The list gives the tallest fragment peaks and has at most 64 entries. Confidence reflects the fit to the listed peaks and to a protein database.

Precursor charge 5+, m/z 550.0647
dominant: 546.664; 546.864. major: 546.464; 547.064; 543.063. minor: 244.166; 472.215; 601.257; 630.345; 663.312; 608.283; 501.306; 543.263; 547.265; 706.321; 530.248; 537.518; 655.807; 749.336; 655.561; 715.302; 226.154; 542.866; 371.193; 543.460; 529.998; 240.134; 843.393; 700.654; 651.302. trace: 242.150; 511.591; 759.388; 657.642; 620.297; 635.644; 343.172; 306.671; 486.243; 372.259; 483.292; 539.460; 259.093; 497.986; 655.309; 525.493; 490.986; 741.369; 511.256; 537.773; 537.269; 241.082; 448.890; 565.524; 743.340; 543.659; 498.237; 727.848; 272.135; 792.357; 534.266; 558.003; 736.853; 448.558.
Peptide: RDAEENKKEDKEKEEEEEEKPK
ID confidence: 99%
Next best: -
Calculated monoisotopic mass: 2745.2941 Da
Error: -2.5 ppm
Bond coverage: 17 of 21
Order taken from the database: R1-D2, E9-D10, P21-K22
Fragment assignments: 226.154 = y2-H2O | 241.082 = EE-H2O internal | 242.150 = y4-H2O^2+ | 244.166 = y2 | 259.093 = EE internal | 272.135 = b2 | 306.671 = y5-H2O^2+ | 343.172 = b3 | 371.193 = y6-H2O^2+ | 372.259 = y3 | 448.558 = b11^3+ | 448.890 = b11^3+ 13C | 472.215 = b4 | 483.292 = y4-H2O | 486.243 = b8^2+ | 501.306 = y4 | 511.256 = y12^3+ | 511.591 = y12^3+ 13C | 534.266 = b13^3+ | 546.464 = precursor-H2O^5+ | 546.664 = precursor-NH3^5+ | 546.864 = precursor-NH3^5+ 13C | 547.064 = precursor-NH3^5+ 13C2 | 547.265 = precursor-NH3^5+ 13C3 | 601.257 = b5 | 608.283 = b10^2+ | 620.297 = b15^3+ | 630.345 = y5 | 663.312 = b16^3+ | 706.321 = b17^3+ | 715.302 = b6 | 727.848 = b12-H2O^2+ | 736.853 = b12^2+ | 741.369 = y6-H2O | 749.336 = b18^3+ | 759.388 = y6 | 792.357 = b19^3+ | 843.393 = b7

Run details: Taxonomy: Homo sapiens. Sample details: material: peripheral blood mononuclear cell nuclear extract; treatment: none (nuclear proteome); extract: nuclear extract, FASP digest; method: label-free, SAX fractionation; fraction: SAX pH 4. Fragmentation type: HCD.